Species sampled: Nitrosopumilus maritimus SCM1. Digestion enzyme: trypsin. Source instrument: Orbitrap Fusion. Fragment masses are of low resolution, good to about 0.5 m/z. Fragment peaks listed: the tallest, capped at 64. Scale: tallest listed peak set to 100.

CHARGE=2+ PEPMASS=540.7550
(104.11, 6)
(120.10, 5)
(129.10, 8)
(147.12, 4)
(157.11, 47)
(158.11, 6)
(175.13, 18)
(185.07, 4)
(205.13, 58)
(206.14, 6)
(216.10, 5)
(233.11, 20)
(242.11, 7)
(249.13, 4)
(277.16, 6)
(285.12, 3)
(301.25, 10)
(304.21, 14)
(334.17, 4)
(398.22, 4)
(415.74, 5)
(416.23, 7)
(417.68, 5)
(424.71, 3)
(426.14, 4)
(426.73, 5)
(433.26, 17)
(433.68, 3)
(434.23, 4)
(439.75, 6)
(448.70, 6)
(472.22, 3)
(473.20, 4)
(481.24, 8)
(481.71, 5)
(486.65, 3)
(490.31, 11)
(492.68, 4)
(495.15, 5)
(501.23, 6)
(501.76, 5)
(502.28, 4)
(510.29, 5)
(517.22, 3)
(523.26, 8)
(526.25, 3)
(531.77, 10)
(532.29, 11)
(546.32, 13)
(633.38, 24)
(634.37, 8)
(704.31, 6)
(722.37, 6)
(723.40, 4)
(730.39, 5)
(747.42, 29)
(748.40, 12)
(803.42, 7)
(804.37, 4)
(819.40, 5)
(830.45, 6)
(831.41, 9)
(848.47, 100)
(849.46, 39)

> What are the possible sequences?
TMTNSIEER
Match probability: 99%
Alternative assignments: n/a

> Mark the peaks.
* 104.11 = imm. M
* 157.11 = y1-H2O
* 175.13 = y1
* 205.13 = a2
* 233.11 = b2
* 304.21 = y2
* 334.17 = b3
* 424.71 = y7++
* 433.26 = y3
* 490.31 = y8++
* 517.22 = b5-H2O
* 531.77 = precursor-H2O++
* 546.32 = y4
* 633.38 = y5
* 634.37 = y5 isotope
* 730.39 = y6-NH3
* 747.42 = y6
* 748.40 = y6 isotope
* 830.45 = y7-H2O
* 831.41 = y7-NH3
* 848.47 = y7
* 849.46 = y7 isotope

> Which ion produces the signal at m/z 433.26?
The m/z 433.26 peak is y3, meaning the last 3 residues (EER), charge 1+.